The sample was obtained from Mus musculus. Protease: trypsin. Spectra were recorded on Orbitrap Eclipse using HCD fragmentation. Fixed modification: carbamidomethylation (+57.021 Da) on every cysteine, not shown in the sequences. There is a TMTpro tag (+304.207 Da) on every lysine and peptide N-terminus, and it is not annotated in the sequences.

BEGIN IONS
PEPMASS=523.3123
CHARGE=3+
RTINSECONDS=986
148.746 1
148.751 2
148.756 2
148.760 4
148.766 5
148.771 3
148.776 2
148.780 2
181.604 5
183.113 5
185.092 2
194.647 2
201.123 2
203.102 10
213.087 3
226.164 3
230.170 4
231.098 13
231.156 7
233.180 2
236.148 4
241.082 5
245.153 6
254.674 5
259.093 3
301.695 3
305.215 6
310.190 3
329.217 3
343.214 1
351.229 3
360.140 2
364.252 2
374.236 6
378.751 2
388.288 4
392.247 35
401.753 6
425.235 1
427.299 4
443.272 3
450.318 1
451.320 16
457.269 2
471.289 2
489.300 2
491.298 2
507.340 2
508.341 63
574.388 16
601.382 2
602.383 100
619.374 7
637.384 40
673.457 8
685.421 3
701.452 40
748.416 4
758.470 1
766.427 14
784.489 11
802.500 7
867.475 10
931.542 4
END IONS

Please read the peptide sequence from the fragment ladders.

The uncharged mass of the precursor at m/z 523.3123 (3+) is 1566.915 Da.

y ladder, starting at 19.018 for water plus a proton, read from the C-terminus:
y1 451.320: +432.302 = K(+304.21)
y2 508.341: +57.021 = G
y3 637.384: +129.043 = E
y4 766.427: +129.043 = E
y5 867.475: +101.048 = T
Delta (MH+ - last y): 700.45 = unidentified residues

Beginning at a proton (1.007), read the b ions from the N-terminus:
b1 392.247: +391.240 = S with the terminal +304.21
b2 489.300: +97.053 = P
b3 602.383: +113.083 = L/I
b4 701.452: +99.069 = V
b5 802.500: +101.048 = T
b6 931.542: +129.042 = E
Remainder from the last b ion to MH+ minus water: 618.37 = a gap that could be K(+304.21) + W

The spectrum is assigned to SPLVTEEGK, calculated mass 1566.911 Da. Note that the steps do not separate L from I.

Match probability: 99%
Fragment matches:
mz,ion
602.383,b3
508.341,y2
701.452,b4
637.384,y3
392.247,b1
451.320,y1
574.388,a3
766.427,y4
231.098,int(TE)
784.489,b5-H2O
867.475,y5
203.102,int(TE-CO)
673.457,a4
619.374,y3-H2O
802.500,b5
305.215,whole tag
254.674,y2(2+)
241.082,int(EE-H2O)
183.113,int(VT-H2O)
748.416,y4-H2O
931.542,b6
213.087,int(TE-H2O)
226.164,y1(2+)
310.190,y3-H2O(2+)
259.093,int(EE)
360.140,int(TEE)
471.289,b2-H2O
201.123,int(VT)
489.300,b2
364.252,a1
425.235,y5-H2O(2+)